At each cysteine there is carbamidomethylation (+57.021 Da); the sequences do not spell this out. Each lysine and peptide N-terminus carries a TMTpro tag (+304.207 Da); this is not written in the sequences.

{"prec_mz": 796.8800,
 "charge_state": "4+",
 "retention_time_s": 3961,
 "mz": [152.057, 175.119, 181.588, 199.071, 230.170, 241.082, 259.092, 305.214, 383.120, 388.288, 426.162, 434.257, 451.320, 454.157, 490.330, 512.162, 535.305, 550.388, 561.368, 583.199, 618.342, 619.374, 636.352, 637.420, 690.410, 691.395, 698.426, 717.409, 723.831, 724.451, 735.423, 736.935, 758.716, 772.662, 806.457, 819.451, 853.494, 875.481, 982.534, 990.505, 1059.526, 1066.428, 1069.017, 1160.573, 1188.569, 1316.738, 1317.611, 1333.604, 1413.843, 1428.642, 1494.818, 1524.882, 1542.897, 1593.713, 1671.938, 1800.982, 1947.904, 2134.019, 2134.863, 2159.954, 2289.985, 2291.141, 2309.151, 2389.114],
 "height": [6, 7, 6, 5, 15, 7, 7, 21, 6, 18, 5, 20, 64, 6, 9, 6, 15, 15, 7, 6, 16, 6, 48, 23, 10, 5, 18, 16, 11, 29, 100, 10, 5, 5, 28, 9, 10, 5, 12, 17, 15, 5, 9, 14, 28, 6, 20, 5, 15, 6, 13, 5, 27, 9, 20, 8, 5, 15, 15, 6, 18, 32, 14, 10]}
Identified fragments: 451.32 = y_1 +K | 550.39 = y_2 +V | 637.42 = y_3 +S | 724.45 = y_4 +S | 853.49 = y_5 +E | 982.53 = y_6 +E | 1542.90 = y_9 +AGK | 1671.94 = y_10 +E | 1800.98 = y_11 +E | 434.26 = b_1 +E | 535.31 = b_2 +T | 636.35 = b_3 +T | 735.42 = b_4 +V | 806.46 = b_5 +A | 1524.88 = y_9-H2O | 618.34 = b_3-H2O | 717.41 = b_4-H2O | 875.48 = b_6-H3PO4 | 990.51 = b_7-H3PO4 | 241.08 = internal EE-H2O | 259.09 = internal EE | 490.33 = internal GK | 561.37 = internal AGK | 619.37 = internal GKE | 690.41 = internal EAGK | 691.40 = internal KEE | 305.21 = whole tag
Top hit: ETTVAS(ph)DS(ph)EEEAGKEESSVK
Certainty: 99%
Chemical formula: C108[13C]21H215N25[15N]6O56P2 | Calculated monoisotopic mass: 3183.4931 Da | Precursor mass error: -0.7 ppm | Backbone bonds with an ion: 14 of 19 | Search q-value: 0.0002 | Source protein: Protein IWS1 homolog (Iws1, Q8C1D8) | Precursor neutral mass: 3183.491 Da

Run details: Biological source: Mus musculus. Experimental condition: material: chondrocytes; extract: phosphopeptide enriched (Fe-NTA); fraction: 09. Enzyme used for proteolysis: trypsin. Run on Orbitrap Fusion Lumos.